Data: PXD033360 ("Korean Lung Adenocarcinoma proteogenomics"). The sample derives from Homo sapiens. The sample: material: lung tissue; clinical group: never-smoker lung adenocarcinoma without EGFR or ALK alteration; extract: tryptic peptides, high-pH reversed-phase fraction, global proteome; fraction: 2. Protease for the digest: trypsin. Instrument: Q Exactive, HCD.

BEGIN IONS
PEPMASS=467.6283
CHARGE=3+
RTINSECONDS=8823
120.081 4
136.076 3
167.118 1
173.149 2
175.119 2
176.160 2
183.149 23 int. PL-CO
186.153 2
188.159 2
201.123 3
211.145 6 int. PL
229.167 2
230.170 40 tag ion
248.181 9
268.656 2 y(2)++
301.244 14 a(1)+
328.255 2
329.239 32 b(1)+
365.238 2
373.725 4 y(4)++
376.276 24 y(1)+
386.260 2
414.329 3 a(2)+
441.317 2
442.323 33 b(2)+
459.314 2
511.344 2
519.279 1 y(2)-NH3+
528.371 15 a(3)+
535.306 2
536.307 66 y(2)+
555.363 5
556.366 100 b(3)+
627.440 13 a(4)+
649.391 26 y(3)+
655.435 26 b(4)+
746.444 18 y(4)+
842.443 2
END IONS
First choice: [TMT6plex]-VLNVPLC[Carbamidomethyl]K[TMT6plex] (confidence 99%)
Mods: a TMT 6/10/11-plex tag on the N-terminus, carbamidomethylation on C7 and a TMT 6/10/11-plex tag on K8; Theoretical neutral mass: 1399.8627 Da; Error: +0.3 ppm; Intensity explained: 90%; Source protein: Folate receptor alpha (FOLR1, P15328); Position in protein: 129-136; Species: Homo sapiens; Neutral mass: 1399.863 Da; Stretches of unproven order: none